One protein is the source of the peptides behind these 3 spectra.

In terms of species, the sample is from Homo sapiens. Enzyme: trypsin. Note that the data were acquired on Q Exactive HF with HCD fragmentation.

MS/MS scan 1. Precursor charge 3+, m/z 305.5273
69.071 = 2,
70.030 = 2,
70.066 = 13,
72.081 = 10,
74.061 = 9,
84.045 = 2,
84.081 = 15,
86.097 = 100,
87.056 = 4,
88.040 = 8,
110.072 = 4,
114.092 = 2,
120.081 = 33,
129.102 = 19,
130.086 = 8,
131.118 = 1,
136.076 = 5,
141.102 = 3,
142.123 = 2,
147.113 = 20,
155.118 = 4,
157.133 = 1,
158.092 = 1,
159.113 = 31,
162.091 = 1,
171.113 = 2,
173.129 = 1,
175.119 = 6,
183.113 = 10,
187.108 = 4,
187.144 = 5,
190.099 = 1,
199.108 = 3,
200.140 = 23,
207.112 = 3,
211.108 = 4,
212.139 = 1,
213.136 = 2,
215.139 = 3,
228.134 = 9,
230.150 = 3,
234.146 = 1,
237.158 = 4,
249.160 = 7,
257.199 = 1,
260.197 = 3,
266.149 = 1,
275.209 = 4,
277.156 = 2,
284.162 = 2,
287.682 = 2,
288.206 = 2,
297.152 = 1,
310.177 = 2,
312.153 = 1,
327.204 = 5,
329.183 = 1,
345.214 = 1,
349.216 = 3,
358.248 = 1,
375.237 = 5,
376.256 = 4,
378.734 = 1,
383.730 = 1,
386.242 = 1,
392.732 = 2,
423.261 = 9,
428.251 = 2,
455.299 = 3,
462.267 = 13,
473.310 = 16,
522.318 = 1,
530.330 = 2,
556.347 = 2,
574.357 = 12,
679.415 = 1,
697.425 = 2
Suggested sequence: LNITPTKK
Chance of being right: 0.99
Fragment annotation: P immonium 70.066, y1(2+) 74.061, K-NH3 immonium 84.081, L/I immonium 86.097, N immonium 87.056, y1-H2O 129.102, y1-NH3 130.086, y1 147.113, int. TP-CO 171.113, int. IT-CO 187.144, int. TP 199.108, a2 200.140, b2-NH3 211.108, int. TK-H2O 212.139, int. IT 215.139, b2 228.134, int. TK 230.150, y4(2+) 237.158, y2-H2O 257.199, y2 275.209, y5(2+) 287.682, int. PTK 327.204, int. NIT 329.183, y3-H2O 358.248, y3 376.256, y7-NH3(2+) 392.732, int. TPTK 428.251, y4-H2O 455.299, y4 473.310, y5-H2O 556.347, y5 574.357

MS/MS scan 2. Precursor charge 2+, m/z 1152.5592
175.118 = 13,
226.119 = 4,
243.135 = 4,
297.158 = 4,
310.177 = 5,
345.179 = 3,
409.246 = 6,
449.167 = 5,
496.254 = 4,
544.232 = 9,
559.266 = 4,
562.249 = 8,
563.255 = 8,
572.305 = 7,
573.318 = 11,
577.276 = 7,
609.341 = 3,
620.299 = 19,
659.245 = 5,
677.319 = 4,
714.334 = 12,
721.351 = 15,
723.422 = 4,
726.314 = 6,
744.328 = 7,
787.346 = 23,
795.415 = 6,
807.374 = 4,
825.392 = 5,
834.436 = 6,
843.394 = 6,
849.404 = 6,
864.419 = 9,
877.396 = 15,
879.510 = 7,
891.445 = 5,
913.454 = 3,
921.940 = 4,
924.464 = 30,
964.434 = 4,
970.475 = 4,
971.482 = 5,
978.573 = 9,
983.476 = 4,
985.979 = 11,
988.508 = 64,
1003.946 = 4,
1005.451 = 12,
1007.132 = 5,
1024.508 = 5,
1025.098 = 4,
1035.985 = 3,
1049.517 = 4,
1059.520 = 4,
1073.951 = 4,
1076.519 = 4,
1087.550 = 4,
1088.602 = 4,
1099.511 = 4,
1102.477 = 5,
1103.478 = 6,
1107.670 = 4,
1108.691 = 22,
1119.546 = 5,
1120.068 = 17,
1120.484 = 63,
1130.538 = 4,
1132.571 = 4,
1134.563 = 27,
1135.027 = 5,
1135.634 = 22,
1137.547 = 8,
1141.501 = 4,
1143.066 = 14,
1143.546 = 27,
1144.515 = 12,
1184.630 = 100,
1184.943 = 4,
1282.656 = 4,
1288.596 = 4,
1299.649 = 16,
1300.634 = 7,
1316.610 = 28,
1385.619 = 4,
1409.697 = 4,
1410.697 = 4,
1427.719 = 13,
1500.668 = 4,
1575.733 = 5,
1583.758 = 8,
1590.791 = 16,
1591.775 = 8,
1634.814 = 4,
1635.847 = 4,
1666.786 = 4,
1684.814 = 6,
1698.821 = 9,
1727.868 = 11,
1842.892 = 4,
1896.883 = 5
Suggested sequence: WFKDHYQDPVPGITPSSSSR
Chance of being right: 0.99
Fragment annotation: y1 175.118, b4-H2O 559.266, b4 577.276, y6 620.299, b5 714.334, y7 721.351, y8 834.436, a6 849.404, y16(2+) 864.419, b6 877.396, y9 891.445, y17(2+) 921.940, y10-NH3 971.482, y18(2+) 985.979, y10 988.508, b7 1005.451, y19(2+) 1059.520, b8-H2O 1102.477, b8-NH3 1103.478, b8 1120.484, precursor-H2O(2+) 1143.546, y12 1184.630, y13 1299.649, b10 1316.610, y14-H2O 1409.697, y14-NH3 1410.697, y14 1427.719, b13 1583.758, y15 1590.791, b14-H2O 1666.786, b14 1684.814, y16 1727.868, y17 1842.892

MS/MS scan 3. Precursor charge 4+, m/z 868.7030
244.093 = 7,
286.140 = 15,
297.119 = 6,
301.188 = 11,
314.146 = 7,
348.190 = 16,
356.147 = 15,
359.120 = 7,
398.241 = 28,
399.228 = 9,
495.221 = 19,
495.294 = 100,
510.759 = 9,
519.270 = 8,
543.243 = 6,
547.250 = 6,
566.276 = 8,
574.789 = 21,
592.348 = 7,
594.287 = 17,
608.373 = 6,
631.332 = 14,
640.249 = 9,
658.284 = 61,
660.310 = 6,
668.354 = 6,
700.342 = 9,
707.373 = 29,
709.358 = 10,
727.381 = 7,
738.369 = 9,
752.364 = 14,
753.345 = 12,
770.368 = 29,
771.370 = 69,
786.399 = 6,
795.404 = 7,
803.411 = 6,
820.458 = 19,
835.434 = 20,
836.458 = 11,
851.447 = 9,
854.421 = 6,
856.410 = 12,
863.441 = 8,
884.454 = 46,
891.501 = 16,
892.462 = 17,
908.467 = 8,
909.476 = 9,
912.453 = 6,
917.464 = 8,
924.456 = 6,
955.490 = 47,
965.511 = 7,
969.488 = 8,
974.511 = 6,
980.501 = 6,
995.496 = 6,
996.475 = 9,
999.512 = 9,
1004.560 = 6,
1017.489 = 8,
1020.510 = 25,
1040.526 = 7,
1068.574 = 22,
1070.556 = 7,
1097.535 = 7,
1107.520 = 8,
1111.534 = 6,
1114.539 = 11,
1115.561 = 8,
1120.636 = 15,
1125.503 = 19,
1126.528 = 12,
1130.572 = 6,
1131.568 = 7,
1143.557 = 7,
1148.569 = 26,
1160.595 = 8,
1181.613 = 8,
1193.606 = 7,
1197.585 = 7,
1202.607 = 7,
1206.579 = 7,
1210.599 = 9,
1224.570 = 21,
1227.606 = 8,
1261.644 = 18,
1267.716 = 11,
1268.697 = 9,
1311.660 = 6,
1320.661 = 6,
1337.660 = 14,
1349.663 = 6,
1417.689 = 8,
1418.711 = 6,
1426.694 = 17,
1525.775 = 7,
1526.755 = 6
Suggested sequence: IVHELDQGQQLSSIGVELVDNELAILYM(+15.99)NSK
Chance of being right: 0.99
Fragment annotation: int. DQ 244.093, int. GVE 286.140, int. QGQ 314.146, y3 348.190, int. DNE 359.120, y4 495.221, b9(2+) 510.759, b10-NH3(2+) 566.276, b10(2+) 574.789, b5 592.348, y5-CH4SO 594.287, b11(2+) 631.332, y5 658.284, b6 707.373, b13-H2O(2+) 709.358, y6-H2O 753.345, y6 771.370, b15(2+) 803.411, y7-CH4SO 820.458, b7 835.434, y7 884.454, b8 892.462, b17-H2O(2+) 908.467, b17(2+) 917.464, y8 955.490, b18-NH3(2+) 965.511, b9 1020.510, y9 1068.574, y20-NH3(2+) 1097.535, b10-H2O 1130.572, b10-H2O iso1 1131.568, b10 1148.569, b22-H2O(2+) 1193.606, b22(2+) 1202.607, b11 1261.644, y11 1311.660, b13-H2O 1417.689, b13-NH3 1418.711, y12 1426.694, y13 1525.775

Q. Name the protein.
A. Transcription elongation factor SPT6 (SUPT6H, Q7KZ85).